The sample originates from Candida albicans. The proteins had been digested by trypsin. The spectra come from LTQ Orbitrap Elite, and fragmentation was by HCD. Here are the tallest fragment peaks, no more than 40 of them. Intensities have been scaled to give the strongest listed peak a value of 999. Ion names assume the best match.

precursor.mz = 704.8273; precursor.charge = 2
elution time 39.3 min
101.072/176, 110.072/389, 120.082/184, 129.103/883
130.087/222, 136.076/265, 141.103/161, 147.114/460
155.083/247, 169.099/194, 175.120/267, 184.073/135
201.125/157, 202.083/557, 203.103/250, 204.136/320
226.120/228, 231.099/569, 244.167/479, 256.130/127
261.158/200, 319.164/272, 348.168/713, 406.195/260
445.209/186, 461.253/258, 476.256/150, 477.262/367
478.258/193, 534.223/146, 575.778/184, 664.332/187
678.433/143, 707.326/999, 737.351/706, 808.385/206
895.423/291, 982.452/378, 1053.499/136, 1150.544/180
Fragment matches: {"y1": 147.114, "y2": 204.136, "y3": 319.164, "y4": 406.195, "y7": 737.351, "y8": 808.385, "y9": 895.423, "y10": 982.452, "y11": 1053.499, "y12": 1150.544, "y12²⁺": 575.778, "b2": 202.083, "y1-H2O": 129.103, "y1-NH3": 130.087, "b2-H2O": 184.073, "GPA internal": 226.120, "PAS internal": 256.130, "PSFSN(+0.98) internal": 534.223, "immonium F": 120.082}
Sequence: NSGPASSAPSFSN(+0.98)GK - 99%
Chemical formula: C58H89N17O24
Monoisotopic mass: 1407.6266 Da
Precursor mass error: +9.5 ppm
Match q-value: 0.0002
Source protein: Lon protease homolog 2, peroxisomal (CAALFM_C305360CA, Q59YV0)
Location: 460-474
Neutral mass: 1407.640 Da
Stretches of unproven order: N1-S2, P9-F11